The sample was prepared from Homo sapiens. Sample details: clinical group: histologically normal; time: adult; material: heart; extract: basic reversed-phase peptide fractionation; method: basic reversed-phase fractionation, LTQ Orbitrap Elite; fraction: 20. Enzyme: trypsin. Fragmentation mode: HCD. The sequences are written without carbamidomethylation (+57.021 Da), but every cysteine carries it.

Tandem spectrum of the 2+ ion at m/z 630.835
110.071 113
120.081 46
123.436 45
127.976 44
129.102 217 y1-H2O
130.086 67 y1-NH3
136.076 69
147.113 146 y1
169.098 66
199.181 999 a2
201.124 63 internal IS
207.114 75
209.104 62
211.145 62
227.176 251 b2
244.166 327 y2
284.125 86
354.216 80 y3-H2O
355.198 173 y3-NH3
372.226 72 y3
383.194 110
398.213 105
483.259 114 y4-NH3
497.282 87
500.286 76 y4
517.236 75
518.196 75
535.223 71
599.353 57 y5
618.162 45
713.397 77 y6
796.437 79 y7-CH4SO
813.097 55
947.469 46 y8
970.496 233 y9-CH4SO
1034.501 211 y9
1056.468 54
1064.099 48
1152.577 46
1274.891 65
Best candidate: LISSM(+15.99)NVQQPK - 99%
Mods: oxidation on M5; Matched intensity: 69%; Cleavages seen: 8 of 10; Protein match: A-kinase anchor protein SPHKAP (SPHKAP, Q2M3C7); Protein's organism: Homo sapiens